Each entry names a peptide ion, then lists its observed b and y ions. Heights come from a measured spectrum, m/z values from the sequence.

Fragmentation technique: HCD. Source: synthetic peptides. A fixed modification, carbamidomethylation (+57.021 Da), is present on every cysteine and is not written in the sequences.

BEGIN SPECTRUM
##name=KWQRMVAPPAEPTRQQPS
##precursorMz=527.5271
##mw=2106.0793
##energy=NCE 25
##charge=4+
m/z (Th) | Relative % | assignment
---: | ---: | ---:
106.05 | 6 | y1
203.10 | 49 | y2
333.18 | 4 | b8^3+
365.54 | 5 | b9^3+
389.21 | 2 | b10^3+
407.21 | 40 | y7^2+
432.23 | 6 | b11^3+
450.75 | 22 | b7^2+
499.27 | 22 | b8^2+
547.80 | 5 | b9^2+
550.30 | 2 | b14^3+
583.32 | 63 | b10^2+
592.98 | 7 | b15^3+
598.31 | 3 | y16^3+
615.32 | 3 | y5
635.67 | 100 | b16^3+
647.84 | 51 | b11^2+
716.37 | 3 | y6
813.42 | 32 | y7
888.97 | 3 | b15^2+
900.49 | 8 | b7
END SPECTRUM

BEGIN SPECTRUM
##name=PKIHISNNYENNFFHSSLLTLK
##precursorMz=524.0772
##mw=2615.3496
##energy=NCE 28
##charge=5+
m/z (Th) | Relative % | assignment
---: | ---: | ---:
147.11 | 13 | y1
197.13 | 2 | b5^3+
226.15 | 3 | b2
260.20 | 6 | y2
361.24 | 7 | y3
395.73 | 15 | b7^2+
449.77 | 4 | y8^2+
452.75 | 100 | b8^2+
474.26 | 3 | y12^3+
474.33 | 7 | y4
517.27 | 7 | y13^3+
523.31 | 13 | y9^2+
534.29 | 24 | b9^2+
596.84 | 13 | y10^2+
598.81 | 10 | b10^2+
653.86 | 11 | y11^2+
655.83 | 6 | b11^2+
710.88 | 41 | y12^2+
712.85 | 7 | b12^2+
761.48 | 14 | y7
775.40 | 15 | y13^2+
898.54 | 10 | y8
904.50 | 5 | b8
1045.60 | 5 | y9
END SPECTRUM

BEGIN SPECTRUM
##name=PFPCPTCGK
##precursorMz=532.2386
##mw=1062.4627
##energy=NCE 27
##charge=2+
m/z (Th) | Relative % | assignment
---: | ---: | ---:
147.11 | 1 | y1
204.13 | 1 | y2
245.13 | 30 | b2
361.65 | 2 | y6^2+
364.16 | 2 | y3
410.18 | 89 | y7^2+
465.21 | 1 | y4
483.71 | 16 | y8^2+
502.21 | 1 | b4
562.27 | 29 | y5
722.30 | 7 | y6
819.35 | 100 | y7
966.42 | 4 | y8
END SPECTRUM

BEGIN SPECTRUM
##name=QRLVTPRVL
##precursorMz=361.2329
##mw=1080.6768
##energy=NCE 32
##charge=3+
m/z (Th) | Relative % | assignment
---: | ---: | ---:
132.10 | 2 | y1
143.09 | 1 | b2^2+
199.63 | 2 | b3^2+
231.17 | 1 | y2
242.67 | 7 | y4^2+
249.16 | 1 | b4^2+
285.17 | 24 | b2
293.19 | 1 | y5^2+
299.69 | 1 | b5^2+
387.27 | 7 | y3
398.25 | 33 | b3
426.26 | 2 | b7^2+
477.32 | 1 | y8^2+
484.32 | 100 | y4
497.32 | 30 | b4
585.37 | 18 | y5
598.37 | 1 | b5
684.44 | 2 | y6
695.42 | 1 | b6
797.52 | 1 | y7
END SPECTRUM

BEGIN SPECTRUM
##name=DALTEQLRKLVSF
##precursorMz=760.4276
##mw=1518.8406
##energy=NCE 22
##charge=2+
m/z (Th) | Relative % | assignment
---: | ---: | ---:
166.09 | 3 | y1
187.07 | 4 | b2
253.12 | 7 | y2
300.16 | 8 | b3
352.19 | 4 | y3
401.20 | 6 | b4
465.27 | 4 | y4
560.33 | 2 | y9^2+
584.84 | 27 | b10^2+
593.37 | 3 | y5
610.85 | 9 | y10^2+
634.37 | 100 | b11^2+
667.40 | 9 | y11^2+
677.89 | 40 | b12^2+
702.91 | 28 | y12^2+
749.47 | 7 | y6
771.39 | 6 | b7
862.55 | 5 | y7
927.49 | 6 | b8
990.61 | 6 | y8
1055.58 | 4 | b9
1168.67 | 3 | b10
1220.70 | 4 | y10
END SPECTRUM

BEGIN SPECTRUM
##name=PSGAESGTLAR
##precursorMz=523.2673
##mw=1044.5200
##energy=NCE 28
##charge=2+
m/z (Th) | Relative % | assignment
---: | ---: | ---:
175.12 | 10 | y1
185.09 | 54 | b2
242.11 | 15 | b3
246.16 | 5 | y2
313.15 | 31 | b4
442.19 | 27 | b5
460.29 | 5 | y4
474.74 | 7 | y10^2+
529.23 | 5 | b6
604.34 | 49 | y6
733.38 | 65 | y7
804.42 | 14 | y8
861.44 | 91 | y9
948.47 | 100 | y10
END SPECTRUM

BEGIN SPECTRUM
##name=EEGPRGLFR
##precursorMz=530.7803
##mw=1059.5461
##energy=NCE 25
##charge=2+
m/z (Th) | Relative % | assignment
---: | ---: | ---:
175.12 | 23 | y1
259.09 | 3 | b2
322.19 | 4 | y2
373.23 | 2 | y6^2+
401.74 | 100 | y7^2+
466.26 | 77 | y8^2+
492.29 | 8 | y4
569.27 | 3 | b5
739.37 | 2 | b7
886.44 | 11 | b8
END SPECTRUM

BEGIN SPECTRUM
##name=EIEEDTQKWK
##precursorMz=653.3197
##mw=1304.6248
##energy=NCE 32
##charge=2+
m/z (Th) | Relative % | assignment
---: | ---: | ---:
147.11 | 28 | y1
243.13 | 42 | b2
333.19 | 44 | y2
345.70 | 4 | y5^2+
372.18 | 9 | b3
403.21 | 7 | y6^2+
461.29 | 26 | y3
467.74 | 10 | y7^2+
501.22 | 3 | b4
532.26 | 39 | y8^2+
588.80 | 20 | y9^2+
616.25 | 3 | b5
690.39 | 37 | y5
717.29 | 2 | b6
805.42 | 48 | y6
845.35 | 2 | b7
934.46 | 54 | y7
973.45 | 1 | b8
1063.51 | 100 | y8
1159.53 | 6 | b9
1176.59 | 2 | y9
END SPECTRUM

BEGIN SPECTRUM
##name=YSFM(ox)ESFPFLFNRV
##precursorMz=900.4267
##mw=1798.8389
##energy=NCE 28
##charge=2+
m/z (Th) | Relative % | assignment
---: | ---: | ---:
251.10 | 6 | b2
274.19 | 4 | y2
388.23 | 13 | y3
398.17 | 5 | b3
446.76 | 2 | y7^2+
535.30 | 24 | y4
545.21 | 5 | b4
648.38 | 12 | y5
674.25 | 5 | b5
761.28 | 3 | b6
795.45 | 8 | y6
892.50 | 100 | y7
908.35 | 2 | b7
1039.57 | 28 | y8
1126.60 | 27 | y9
1255.65 | 24 | y10
1402.68 | 5 | y11
END SPECTRUM

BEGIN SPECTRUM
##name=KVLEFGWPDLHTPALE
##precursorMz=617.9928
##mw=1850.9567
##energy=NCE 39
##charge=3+
m/z (Th) | Relative % | assignment
---: | ---: | ---:
148.06 | 100 | y1
228.17 | 6 | b2
261.14 | 22 | y2
341.25 | 8 | b3
429.23 | 7 | y4
470.30 | 6 | b4
530.28 | 3 | y5
617.37 | 8 | b5
661.85 | 5 | b11^2+
667.34 | 2 | y6
674.39 | 9 | b6
712.37 | 5 | b12^2+
780.43 | 2 | y7
860.47 | 10 | b7
992.50 | 3 | y9
1072.55 | 7 | b9
1185.63 | 7 | b10
END SPECTRUM

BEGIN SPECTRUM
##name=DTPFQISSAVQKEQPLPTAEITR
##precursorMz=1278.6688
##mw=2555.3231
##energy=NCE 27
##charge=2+
m/z (Th) | Relative % | assignment
---: | ---: | ---:
175.12 | 19 | y1
276.17 | 10 | y2
389.25 | 18 | y3
461.20 | 9 | b4
518.29 | 11 | y4
589.26 | 23 | b5
702.35 | 27 | b6
787.43 | 86 | y7
789.38 | 11 | b7
884.48 | 7 | y16^2+
900.51 | 5 | y8
928.00 | 21 | y17^2+
947.45 | 15 | b9
984.54 | 11 | y18^2+
997.57 | 96 | y9
1046.52 | 22 | b10
1048.57 | 18 | y19^2+
1125.63 | 39 | y10
1170.63 | 100 | y21^2+
1174.57 | 11 | b11
1221.16 | 93 | y22^2+
1254.67 | 44 | y11
1382.76 | 33 | y12
1431.71 | 24 | b13
1510.82 | 37 | y13
1559.77 | 33 | b14
1609.89 | 29 | y14
1680.93 | 11 | y15
1767.96 | 8 | y16
1769.91 | 14 | b16
1854.99 | 25 | y17
END SPECTRUM

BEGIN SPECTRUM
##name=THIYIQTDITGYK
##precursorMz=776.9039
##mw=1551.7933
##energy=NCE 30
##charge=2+
m/z (Th) | Relative % | assignment
---: | ---: | ---:
147.11 | 27 | y1
239.11 | 100 | b2
310.18 | 11 | y2
352.20 | 60 | b3
367.20 | 4 | y3
468.25 | 13 | y4
515.26 | 17 | b4
581.33 | 6 | y5
628.35 | 6 | b5
696.36 | 4 | y6
726.38 | 13 | y12^2+
797.40 | 14 | y7
925.46 | 17 | y8
972.48 | 5 | b8
1038.55 | 21 | y9
1201.61 | 56 | y10
1314.69 | 39 | y11
END SPECTRUM

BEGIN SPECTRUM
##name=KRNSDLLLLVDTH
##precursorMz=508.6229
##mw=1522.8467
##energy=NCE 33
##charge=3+
m/z (Th) | Relative % | assignment
---: | ---: | ---:
156.08 | 100 | y1
236.11 | 1 | y4^2+
257.12 | 15 | y2
301.16 | 6 | b5^2+
349.20 | 2 | y6^2+
357.70 | 10 | b6^2+
372.15 | 9 | y3
405.74 | 1 | y7^2+
414.24 | 11 | b7^2+
470.78 | 5 | b8^2+
471.22 | 11 | y4
527.32 | 1 | b9^2+
584.30 | 10 | y5
601.31 | 8 | b5
620.33 | 1 | y11^2+
634.37 | 1 | b11^2+
697.39 | 6 | y6
698.38 | 2 | y12^2+
714.39 | 10 | b6
827.47 | 7 | b7
940.56 | 2 | b8
END SPECTRUM

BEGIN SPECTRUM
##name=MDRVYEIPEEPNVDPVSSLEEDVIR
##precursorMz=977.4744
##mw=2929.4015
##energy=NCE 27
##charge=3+
m/z (Th) | Relative % | assignment
---: | ---: | ---:
175.12 | 7 | y1
288.20 | 3 | y2
387.27 | 4 | y3
502.24 | 2 | b4
502.30 | 4 | y4
622.33 | 26 | y11^2+
631.34 | 7 | y5
665.31 | 6 | b5
679.84 | 5 | y12^2+
760.38 | 13 | y6
786.87 | 6 | b13^2+
794.35 | 25 | b6
834.93 | 32 | y15^2+
873.47 | 10 | y7
892.91 | 2 | b15^2+
907.43 | 100 | b7
960.50 | 21 | y8
985.96 | 2 | b17^2+
1004.49 | 6 | b8
1012.49 | 28 | y18^2+
1047.53 | 39 | y9
1069.04 | 3 | y19^2+
1133.53 | 13 | b9
1146.60 | 7 | y10
1243.65 | 67 | y11
1262.57 | 54 | b10
1342.67 | 2 | y23^2+
1358.68 | 33 | y12
1457.75 | 6 | y13
1473.67 | 4 | b12
1571.79 | 4 | y14
1572.74 | 8 | b13
1668.84 | 6 | y15
1687.76 | 10 | b14
END SPECTRUM